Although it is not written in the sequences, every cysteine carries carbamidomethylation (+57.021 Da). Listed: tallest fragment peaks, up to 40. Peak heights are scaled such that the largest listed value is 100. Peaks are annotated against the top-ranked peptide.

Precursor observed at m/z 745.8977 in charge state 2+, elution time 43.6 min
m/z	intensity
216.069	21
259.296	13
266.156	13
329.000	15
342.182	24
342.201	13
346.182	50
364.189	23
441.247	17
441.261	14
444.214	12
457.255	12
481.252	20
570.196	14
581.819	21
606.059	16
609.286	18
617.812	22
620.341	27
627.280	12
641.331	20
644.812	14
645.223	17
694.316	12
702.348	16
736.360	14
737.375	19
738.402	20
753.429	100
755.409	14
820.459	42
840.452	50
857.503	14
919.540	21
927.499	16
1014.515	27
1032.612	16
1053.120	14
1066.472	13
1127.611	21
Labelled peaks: {"b3-H2O": 346.182, "b3": 364.189, "p-NH3^2": 737.375, "y7": 753.429, "y8": 840.452, "y9": 927.499, "y10": 1014.515, "y11": 1127.611}
Peptide call: LYSISSSPLEAPAR [highly likely]
Theoretical neutral mass: 1489.7777 Da
Precursor mass error: +2.1 ppm
Explained intensity: 36%
Backbone bonds with an ion: 5 of 13
Stretches of unproven order: L1-S3, P8-R14

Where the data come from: Taxon: Chlamydomonas reinhardtii. Sample details: material: purified mitochondria; extract: immunoprecipitation eluate. Protein digestion was performed with trypsin. The instrument was Q Exactive.